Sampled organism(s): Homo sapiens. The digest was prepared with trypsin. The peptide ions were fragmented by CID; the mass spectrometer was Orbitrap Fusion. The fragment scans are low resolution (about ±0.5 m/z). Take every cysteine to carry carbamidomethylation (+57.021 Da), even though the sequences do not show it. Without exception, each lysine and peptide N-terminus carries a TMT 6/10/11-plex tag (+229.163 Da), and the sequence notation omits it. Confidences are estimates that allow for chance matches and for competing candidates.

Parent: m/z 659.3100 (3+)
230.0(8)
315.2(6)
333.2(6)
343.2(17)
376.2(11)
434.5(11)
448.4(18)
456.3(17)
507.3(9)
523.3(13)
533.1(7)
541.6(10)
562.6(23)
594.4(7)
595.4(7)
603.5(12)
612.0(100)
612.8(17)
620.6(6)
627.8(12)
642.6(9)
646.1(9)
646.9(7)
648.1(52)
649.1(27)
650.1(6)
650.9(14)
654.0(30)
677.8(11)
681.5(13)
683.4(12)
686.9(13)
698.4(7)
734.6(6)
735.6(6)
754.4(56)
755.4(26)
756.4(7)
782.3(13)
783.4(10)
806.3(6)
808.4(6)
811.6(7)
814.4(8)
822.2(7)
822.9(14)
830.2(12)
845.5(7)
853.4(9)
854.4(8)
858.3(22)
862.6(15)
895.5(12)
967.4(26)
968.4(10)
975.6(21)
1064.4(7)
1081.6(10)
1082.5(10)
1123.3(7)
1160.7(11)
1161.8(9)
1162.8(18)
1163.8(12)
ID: MFCNINNVCNFASR (0.99)
PTMs: only the fixed ones
Chemical formula: C80[13C]4H131N24[15N]O24S3
Calculated monoisotopic mass: 1974.9065 Da
Precursor error: +0.8 ppm
Explained intensity: 38%
Backbone bonds with an ion: 8 of 13
From protein: Collagen alpha-5(IV) chain (COL4A5, P29400)
Location: 1519-1532
Fragment ions: 315.2 y3-H2O; 541.6 y9^2; 562.6 b7^2; 594.4 y5; 612.0 b8^2; 754.4 y6; 755.4 y6 iso1; 782.3 b4; 808.4 y13^2; 853.4 y7; 858.3 b12^2; 895.5 b5; 967.4 y8; 968.4 y8 iso1; 1064.4 y9-NH3; 1081.6 y9; 1123.3 b7